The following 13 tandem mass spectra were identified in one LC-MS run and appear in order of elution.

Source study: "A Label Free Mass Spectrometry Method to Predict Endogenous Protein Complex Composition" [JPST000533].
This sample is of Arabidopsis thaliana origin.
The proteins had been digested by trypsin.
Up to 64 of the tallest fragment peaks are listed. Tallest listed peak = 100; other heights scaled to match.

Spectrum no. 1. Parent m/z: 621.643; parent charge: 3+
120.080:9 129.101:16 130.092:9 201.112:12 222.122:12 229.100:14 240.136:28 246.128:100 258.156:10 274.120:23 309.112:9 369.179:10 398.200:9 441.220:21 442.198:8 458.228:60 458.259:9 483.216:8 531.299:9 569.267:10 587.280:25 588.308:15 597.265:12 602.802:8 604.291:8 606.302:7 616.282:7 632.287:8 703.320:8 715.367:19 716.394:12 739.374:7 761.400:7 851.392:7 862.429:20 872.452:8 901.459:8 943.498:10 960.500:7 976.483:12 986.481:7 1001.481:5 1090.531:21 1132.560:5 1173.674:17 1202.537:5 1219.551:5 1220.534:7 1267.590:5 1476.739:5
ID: C[Carbamidomethyl]IIEKENNFKEPGER, 0.99
Formula: C79H127N23O27S; Backbone bonds with an ion: 8 of 14; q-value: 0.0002; Neutral mass: 1861.907 Da
Fragment assignments: a2 246.128 | y4 458.228 | y5 587.280 | b2 274.120 | y9 1090.531 | y7 862.429 | y6 715.367 | y8 976.483 | y5-H2O 569.267 | F immonium 120.080 | b8 1001.481 | y10 1219.551 | y10-NH3 1202.537

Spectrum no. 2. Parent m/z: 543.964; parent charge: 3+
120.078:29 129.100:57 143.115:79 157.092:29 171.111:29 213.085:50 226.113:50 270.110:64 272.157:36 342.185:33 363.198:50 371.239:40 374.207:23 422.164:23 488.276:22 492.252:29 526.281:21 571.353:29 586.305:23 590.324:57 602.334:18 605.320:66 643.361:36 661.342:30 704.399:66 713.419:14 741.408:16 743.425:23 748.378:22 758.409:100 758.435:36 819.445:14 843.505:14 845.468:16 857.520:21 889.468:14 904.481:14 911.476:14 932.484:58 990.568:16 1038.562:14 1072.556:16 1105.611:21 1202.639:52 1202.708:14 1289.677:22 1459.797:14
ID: GLVASPDGTKVLETSR, 0.90
Formula: C69H120N20O25; Backbone bonds with an ion: 7 of 15; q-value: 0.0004; Neutral mass: 1628.870 Da
Fragment assignments: y5 605.320 | y6 704.399 | internal PDG 270.110 | y11 1202.639 | y3 363.198 | b2 171.111 | y12 1289.677 | y9 990.568 | y14 1459.797

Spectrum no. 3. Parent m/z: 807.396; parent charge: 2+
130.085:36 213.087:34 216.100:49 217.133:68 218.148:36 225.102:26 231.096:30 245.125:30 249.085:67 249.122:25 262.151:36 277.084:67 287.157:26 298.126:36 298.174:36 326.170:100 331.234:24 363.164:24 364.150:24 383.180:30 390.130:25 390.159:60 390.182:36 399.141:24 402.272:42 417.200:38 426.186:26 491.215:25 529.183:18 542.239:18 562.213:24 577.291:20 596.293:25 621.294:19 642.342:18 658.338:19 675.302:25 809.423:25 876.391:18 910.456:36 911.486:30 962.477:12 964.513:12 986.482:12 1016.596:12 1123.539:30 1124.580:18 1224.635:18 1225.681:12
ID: M[Oxidation]EITNVTEYDAIAK, 0.99
Formula: C69H112N16O26S; Backbone bonds with an ion: 7 of 13; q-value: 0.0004; Neutral mass: 1612.777 Da
Fragment assignments: b3-CH4SO 326.170 | b2 277.084 | y4 402.272 | y1-NH3 130.085 | y2 218.148 | y8 910.456 | b2-CH4SO 213.087 | b4 491.215 | y3 331.234 | y11 1224.635

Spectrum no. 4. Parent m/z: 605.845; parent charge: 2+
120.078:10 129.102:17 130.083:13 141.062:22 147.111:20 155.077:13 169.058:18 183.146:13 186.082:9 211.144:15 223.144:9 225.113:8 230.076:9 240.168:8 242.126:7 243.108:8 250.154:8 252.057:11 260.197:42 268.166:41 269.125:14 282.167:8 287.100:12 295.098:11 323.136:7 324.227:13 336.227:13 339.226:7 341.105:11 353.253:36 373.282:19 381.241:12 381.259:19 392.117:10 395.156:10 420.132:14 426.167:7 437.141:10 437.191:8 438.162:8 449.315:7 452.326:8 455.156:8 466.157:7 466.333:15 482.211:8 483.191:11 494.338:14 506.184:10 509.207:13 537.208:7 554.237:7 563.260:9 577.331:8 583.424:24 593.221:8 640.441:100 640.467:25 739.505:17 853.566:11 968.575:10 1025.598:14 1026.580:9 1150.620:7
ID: ANGDNVGPLLLK, 0.99
Formula: C53H91N15O17; Backbone bonds with an ion: 9 of 11; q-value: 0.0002; Neutral mass: 1209.675 Da
Fragment assignments: y6 640.441 | y2 260.197 | internal GPL 268.166 | y5 583.424 | y1 147.111 | y3 373.282 | b2-NH3 169.058 | y1-H2O 129.102 | y7 739.505 | y10 1025.598 | internal PLL 324.227 | internal NGD 287.100 | b4-NH3 341.105 | y8 853.566 | y9 968.575 | b3 243.108 | b5-NH3 455.156

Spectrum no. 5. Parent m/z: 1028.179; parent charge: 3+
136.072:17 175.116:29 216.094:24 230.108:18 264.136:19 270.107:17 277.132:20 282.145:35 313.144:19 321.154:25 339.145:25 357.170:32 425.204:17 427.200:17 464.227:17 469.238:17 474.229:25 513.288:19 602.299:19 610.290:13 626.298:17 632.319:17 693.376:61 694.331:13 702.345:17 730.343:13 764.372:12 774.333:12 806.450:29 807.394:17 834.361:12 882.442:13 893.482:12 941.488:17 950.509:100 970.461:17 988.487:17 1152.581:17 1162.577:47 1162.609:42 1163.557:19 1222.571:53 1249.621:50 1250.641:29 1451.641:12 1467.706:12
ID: LTNANSHSYYAPTTGAAISPDGSIGYGQIR, 0.90
Formula: C134H204N38O46; Backbone bonds with an ion: 9 of 29; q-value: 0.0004; Neutral mass: 3081.515 Da
Fragment assignments: y9 950.509 | y6 693.376 | b11 1222.571 | y12 1249.621 | y11 1162.577 | y1 175.116 | y7 806.450 | internal PDG 270.107 | y18(2+) 882.442 | y8 893.482

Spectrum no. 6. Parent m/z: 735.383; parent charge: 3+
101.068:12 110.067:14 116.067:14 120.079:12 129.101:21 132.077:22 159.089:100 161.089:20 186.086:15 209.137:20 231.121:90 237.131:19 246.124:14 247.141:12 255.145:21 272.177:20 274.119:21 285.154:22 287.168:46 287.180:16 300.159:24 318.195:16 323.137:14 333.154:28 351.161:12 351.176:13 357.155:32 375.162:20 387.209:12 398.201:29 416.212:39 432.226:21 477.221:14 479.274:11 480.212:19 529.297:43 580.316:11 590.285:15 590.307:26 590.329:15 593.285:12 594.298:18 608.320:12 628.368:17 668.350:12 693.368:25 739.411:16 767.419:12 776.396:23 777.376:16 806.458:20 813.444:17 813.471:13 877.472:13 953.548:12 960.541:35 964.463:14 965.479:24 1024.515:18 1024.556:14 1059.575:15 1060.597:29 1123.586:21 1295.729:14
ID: TSWLDNKHVVFGQVIEGM[Oxidation]K, 0.90
Formula: C99H154N26O29S; Backbone bonds with an ion: 6 of 18; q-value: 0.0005; Neutral mass: 2203.127 Da
Fragment assignments: y5-CH4SO 529.297 | y4-CH4SO 416.212 | b3-H2O 357.155 | y1-H2O 129.101 | y10 1123.586 | b3 375.162 | y4 480.212 | y9 1024.515 | y8-CH4SO 813.444 | y6-CH4SO 628.368 | b8-H2O 964.463 | y3 351.176 | F immonium 120.079 | y5 593.285

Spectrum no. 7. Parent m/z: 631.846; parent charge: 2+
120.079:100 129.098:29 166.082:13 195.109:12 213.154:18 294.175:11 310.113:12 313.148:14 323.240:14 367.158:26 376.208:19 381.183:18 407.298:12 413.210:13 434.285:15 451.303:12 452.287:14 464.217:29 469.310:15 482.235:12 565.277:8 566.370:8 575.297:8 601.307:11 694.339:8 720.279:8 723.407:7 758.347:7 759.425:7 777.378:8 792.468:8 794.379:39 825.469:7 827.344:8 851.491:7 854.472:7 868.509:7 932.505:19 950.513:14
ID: KLVQPPEGTFF, 0.90
Formula: C61H91N13O16; Backbone bonds with an ion: 3 of 10; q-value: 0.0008; Neutral mass: 1261.677 Da
Fragment assignments: y7 794.379 | internal PPEG 381.183 | b4-NH3 452.287 | b4-H2O 451.303 | b5 566.370 | b7 792.468

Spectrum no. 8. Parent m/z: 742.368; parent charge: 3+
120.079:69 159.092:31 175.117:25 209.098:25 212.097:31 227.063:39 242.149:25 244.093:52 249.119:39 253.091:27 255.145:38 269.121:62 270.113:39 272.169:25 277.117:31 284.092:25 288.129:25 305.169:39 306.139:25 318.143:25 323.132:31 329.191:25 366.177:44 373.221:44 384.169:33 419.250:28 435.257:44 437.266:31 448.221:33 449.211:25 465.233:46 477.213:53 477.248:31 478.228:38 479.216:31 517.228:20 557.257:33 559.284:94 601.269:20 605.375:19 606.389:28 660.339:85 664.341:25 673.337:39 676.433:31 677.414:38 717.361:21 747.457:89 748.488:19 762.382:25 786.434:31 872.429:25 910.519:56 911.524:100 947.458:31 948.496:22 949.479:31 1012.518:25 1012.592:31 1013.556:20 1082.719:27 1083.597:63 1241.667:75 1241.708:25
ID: AHPGNPVISEFEWTTGETPR, 0.90
Formula: C99H145N27O32; Backbone bonds with an ion: 9 of 19; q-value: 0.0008; Neutral mass: 2224.082 Da
Fragment assignments: y5 559.284 | y6 660.339 | F immonium 120.079 | b5 477.213 | y8-H2O(2+) 465.233 | internal PGNP 366.177 | y3 373.221 | b7 673.337 | y2-NH3 255.145 | b6-NH3 557.257 | y8 947.458 | W immonium 159.092 | b8 786.434 | y1 175.117 | y2 272.169

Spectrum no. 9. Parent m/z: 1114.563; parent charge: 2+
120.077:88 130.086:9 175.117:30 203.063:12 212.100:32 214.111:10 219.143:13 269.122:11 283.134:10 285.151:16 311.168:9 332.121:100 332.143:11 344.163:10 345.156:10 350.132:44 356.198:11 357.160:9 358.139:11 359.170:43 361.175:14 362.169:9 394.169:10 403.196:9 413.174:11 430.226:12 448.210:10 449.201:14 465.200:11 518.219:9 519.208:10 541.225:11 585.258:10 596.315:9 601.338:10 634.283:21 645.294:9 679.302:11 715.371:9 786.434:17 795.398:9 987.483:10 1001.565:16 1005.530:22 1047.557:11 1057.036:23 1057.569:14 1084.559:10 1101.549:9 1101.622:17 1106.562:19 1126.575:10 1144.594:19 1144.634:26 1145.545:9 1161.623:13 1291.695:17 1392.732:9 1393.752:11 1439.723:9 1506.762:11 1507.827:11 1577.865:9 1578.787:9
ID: DSFVNAANTFPNFANSVTRR, 0.90
Formula: C97H146N30O31; Backbone bonds with an ion: 7 of 19; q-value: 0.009; Neutral mass: 2227.111 Da
Fragment assignments: b3-H2O 332.121 | b3 350.132 | internal FPN 359.170 | y1 175.117 | y19(2+) 1057.036 | b6 634.283 | y10-NH3 1144.594 | y7-NH3 786.434 | b4 449.201 | y10 1161.623 | b2 203.063 | y13-NH3 1506.762 | y5-NH3 601.338 | y6-NH3 715.371

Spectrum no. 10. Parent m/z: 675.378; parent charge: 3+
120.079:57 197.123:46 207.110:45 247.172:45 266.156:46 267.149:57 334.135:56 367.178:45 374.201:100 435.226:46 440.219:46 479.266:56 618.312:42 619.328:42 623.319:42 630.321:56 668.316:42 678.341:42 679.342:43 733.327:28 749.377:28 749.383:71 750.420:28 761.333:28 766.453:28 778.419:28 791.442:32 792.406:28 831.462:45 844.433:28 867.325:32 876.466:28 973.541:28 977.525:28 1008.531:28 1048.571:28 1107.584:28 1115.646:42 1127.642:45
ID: FSKSDIIVSPSILSANFAK, 0.90
Formula: C93H150N22O28; Backbone bonds with an ion: 6 of 18; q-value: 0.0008; Neutral mass: 2023.112 Da
Fragment assignments: F immonium 120.079 | y4 479.266 | a2 207.110 | y16(2+) 831.462 | y6-H2O 619.328 | b6 678.341 | b7 791.442 | y7 750.420 | b9 977.525

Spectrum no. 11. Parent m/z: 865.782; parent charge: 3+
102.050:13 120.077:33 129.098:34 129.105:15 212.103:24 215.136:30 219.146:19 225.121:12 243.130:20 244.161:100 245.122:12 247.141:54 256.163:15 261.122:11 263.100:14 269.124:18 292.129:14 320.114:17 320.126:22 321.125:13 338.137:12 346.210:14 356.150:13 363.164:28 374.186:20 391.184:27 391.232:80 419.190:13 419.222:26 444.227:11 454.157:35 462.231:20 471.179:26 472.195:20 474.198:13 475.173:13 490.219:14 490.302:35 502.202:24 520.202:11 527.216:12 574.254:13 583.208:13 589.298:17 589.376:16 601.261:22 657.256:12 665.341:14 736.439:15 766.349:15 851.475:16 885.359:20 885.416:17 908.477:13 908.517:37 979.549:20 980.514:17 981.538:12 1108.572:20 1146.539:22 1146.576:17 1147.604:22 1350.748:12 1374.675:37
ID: VKVYPNGSDEGVEIEAGDFVVFPK, 0.90
Formula: C119H179N27O38; Backbone bonds with an ion: 9 of 23; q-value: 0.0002; Neutral mass: 2594.324 Da
Fragment assignments: y3 391.232 | b13 1374.675 | b4 490.302 | b11 1146.539 | y10 1108.572 | y5 589.376 | y7 851.475 | y6 736.439 | y8 908.477

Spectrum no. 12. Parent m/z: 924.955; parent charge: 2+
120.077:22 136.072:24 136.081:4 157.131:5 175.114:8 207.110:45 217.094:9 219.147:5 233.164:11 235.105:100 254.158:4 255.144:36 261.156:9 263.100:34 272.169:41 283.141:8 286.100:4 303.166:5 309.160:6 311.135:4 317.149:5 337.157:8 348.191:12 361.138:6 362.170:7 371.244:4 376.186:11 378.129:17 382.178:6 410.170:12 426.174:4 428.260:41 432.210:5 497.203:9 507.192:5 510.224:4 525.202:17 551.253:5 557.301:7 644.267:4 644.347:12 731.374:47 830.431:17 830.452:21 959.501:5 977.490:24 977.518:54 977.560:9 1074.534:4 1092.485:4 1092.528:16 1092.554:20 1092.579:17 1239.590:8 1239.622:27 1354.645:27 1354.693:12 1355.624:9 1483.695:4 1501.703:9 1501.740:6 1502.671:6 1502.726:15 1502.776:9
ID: YAIFDFDFVSSEGVPR, 0.99
Formula: C87H121N19O26; Backbone bonds with an ion: 13 of 15; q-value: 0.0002; Neutral mass: 1847.895 Da
Fragment assignments: b2 235.105 | y9 977.518 | y7 731.374 | a2 207.110 | y2 272.169 | y4 428.260 | y2-NH3 255.144 | internal FD 263.100 | y12 1354.645 | y8 830.431 | internal DFD 378.129 | y10 1092.528 | y6 644.347 | b3 348.191 | internal FDF 410.170 | internal IFD 376.186 | y13 1501.703 | b2-H2O 217.094 | y11 1239.590 | y5 557.301 | internal DFV 362.170 | internal SSEG 361.138 | y9-H2O 959.501 | y13-H2O 1483.695 | y3 371.244 | y10-H2O 1074.534

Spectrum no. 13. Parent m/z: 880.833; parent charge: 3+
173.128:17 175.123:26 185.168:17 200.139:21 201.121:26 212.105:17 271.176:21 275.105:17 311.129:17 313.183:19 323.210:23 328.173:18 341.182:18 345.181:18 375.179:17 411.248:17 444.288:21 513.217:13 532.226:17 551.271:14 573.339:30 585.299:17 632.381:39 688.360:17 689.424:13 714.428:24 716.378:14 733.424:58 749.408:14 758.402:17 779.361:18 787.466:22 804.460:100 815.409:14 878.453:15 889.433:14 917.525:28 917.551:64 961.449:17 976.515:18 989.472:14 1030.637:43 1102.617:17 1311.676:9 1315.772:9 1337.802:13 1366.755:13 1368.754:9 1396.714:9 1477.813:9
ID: SLVSATGDVFKYQTLIIATGSTVLR, 0.90
Formula: C119H198N30O37; Backbone bonds with an ion: 7 of 24; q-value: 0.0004; Neutral mass: 2639.477 Da
Fragment assignments: y8 804.460 | y9 917.551 | y7 733.424 | y10 1030.637 | y6 632.381 | b2 201.121 | y2-NH3 271.176 | internal GSTV 345.181 | a2 173.128 | b13 1396.714